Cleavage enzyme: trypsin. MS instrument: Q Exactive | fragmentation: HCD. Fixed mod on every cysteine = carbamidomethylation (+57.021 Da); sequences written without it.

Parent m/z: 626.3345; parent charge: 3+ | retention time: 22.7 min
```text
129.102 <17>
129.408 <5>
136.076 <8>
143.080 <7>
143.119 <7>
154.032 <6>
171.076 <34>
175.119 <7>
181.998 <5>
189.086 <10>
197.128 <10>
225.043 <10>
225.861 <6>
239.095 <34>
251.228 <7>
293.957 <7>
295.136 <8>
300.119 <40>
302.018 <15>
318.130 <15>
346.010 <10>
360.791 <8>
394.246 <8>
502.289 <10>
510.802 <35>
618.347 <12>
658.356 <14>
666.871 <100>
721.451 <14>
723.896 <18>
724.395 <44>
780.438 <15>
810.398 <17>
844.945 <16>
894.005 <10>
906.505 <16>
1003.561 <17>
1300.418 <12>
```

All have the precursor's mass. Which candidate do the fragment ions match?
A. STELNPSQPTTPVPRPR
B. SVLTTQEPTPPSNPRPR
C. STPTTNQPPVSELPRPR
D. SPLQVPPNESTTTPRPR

A, which is STELNPSQPTTPVPRPR. Ion types: b and y; matched: 9 for A, 2 for B, 3 for C and 1 for D.

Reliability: 0.99
Labelled peaks: 171.08 [b2-18] | 175.12 [y1] | 189.09 [b2] | 197.13 [PV internal] | 300.12 [b3-18] | 318.13 [b3] | 502.29 [y9-17^2] | 510.80 [y9^2] | 618.35 [y11^2] | 658.36 [y12-17^2] | 666.87 [y12^2] | 721.45 [y6] | 723.90 [y13^2] | 780.44 [y14^2] | 1003.56 [y9-17]